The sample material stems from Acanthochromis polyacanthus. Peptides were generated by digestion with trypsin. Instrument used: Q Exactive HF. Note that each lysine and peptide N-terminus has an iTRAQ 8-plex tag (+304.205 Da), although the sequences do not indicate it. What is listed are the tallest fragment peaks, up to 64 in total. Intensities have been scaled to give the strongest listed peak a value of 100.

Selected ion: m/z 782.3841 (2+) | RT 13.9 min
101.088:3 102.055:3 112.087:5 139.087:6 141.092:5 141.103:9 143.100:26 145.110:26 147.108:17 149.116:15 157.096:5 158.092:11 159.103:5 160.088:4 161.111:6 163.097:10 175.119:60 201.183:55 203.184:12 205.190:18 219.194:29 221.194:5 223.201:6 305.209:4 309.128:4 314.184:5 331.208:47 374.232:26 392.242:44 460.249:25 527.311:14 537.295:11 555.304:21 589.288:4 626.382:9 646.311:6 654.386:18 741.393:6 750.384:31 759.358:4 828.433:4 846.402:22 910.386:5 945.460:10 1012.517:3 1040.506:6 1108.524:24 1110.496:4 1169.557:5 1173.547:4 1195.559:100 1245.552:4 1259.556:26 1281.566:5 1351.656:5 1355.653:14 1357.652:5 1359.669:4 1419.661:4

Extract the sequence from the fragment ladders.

The 2+ precursor at m/z 782.3841 corresponds to a neutral mass of 1562.754 Da.

Reading from the C-terminal end, the y series starts at water plus a proton (19.018):
y1 175.119: +156.101 = R
y(n) 331.208: +156.089 = a gap that could be R, or G + V
y(n) 460.249: +129.041 = E
y(n) 589.288: +129.039 = E
y(n) 910.386: +321.098 = a gap, left open
Gap between the last y ion and the whole peptide (MH+): 653.37 = a gap, left open

b series, reading in from the N-terminus, initial value a proton (1.007):
b1 392.242: +391.235 = S with the terminal +304.21
b2 555.304: +163.062 = Y
b(n) 741.393: +186.089 = a gap that could be W, or S + V
b(n) 828.433: +87.040 = S

Between the cleavages of b 555.304 and y 910.386, by the precursor mass: 99.08 = V
Between the cleavages of b 741.393 and y 910.386, by the precursor mass: 87.01 = S
Between the cleavages of b 828.433 and y 589.288, by the precursor mass: 147.05 = M(+15.99)

Result: SYVSSM[Oxidation]EE[gap 156.089]R, incomplete where a mass is shown.

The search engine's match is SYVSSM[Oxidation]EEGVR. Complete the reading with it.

- GV: calculated 156.090, observed 156.089
The whole peptide comes to 1562.755 Da, against 1562.754 measured.

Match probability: 99%
Annotation:
175.119,y1+
331.208,y3+
392.242,b1+
750.384,prec-CH4SO++
460.249,y4+
1108.524,y10-CH4SO+
555.304,b2+
527.311,a2+
537.295,b2-H2O+
158.092,y1-NH3+
945.460,y9-CH4SO+
626.382,a3+
741.393,b4+
1040.506,b7-CH4SO+
112.087,immonium R-NH3
910.386,y8+
1169.557,b8-CH4SO+
314.184,y3-NH3+
305.209,tag ion
828.433,b5+
589.288,y5+
759.358,y7-CH4SO+
102.055,immonium E